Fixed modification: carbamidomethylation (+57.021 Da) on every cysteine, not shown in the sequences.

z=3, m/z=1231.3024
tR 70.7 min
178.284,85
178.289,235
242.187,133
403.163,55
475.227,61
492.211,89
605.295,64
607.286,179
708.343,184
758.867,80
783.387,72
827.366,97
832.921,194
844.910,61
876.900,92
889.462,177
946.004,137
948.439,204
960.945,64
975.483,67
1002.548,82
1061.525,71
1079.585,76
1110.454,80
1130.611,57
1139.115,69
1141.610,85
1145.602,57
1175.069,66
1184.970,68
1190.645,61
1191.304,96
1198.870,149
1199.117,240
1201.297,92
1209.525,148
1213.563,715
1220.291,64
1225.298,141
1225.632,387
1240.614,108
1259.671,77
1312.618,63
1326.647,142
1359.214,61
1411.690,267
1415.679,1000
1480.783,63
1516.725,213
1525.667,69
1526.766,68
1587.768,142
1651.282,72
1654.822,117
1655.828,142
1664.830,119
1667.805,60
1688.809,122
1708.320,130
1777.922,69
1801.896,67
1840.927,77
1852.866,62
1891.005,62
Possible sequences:
#1 EYQAIEQLAEHVPGVLLLTATPEQLGME(me)SHFAR (very low, 35%)
Annotated peaks: y8 948.439 | y9 1061.525 | y12 1415.679 | y12++ 708.343 | y13 1516.725 | y13++ 758.867 | y14 1587.768 | y15 1688.809 | y15++ 844.910 | y16 1801.896 | y22++ 1190.645 | y25++ 1359.214 | b4 492.211 | b5 605.295 | b8 975.483 | b11 1312.618 | b12 1411.690 | b14++ 783.387 | b15 1664.830 | b15++ 832.921 | b16 1777.922 | b16++ 889.462 | b17 1891.005 | b17++ 946.004 | b18++ 1002.548 | b21++ 1139.115 | b3-H2O 403.163 | b20-H2O++ 1079.585 | p-H2O+++ 1225.298 | p-NH3+++ 1225.632

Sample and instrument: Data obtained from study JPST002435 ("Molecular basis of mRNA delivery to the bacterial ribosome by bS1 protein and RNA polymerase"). The sample is from Escherichia coli. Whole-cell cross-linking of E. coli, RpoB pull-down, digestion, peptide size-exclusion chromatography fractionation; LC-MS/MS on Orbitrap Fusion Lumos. Conditions of this sample: fraction: peptide SEC fraction 5. The protease used was trypsin. Acquired on Orbitrap Fusion Lumos with HCD.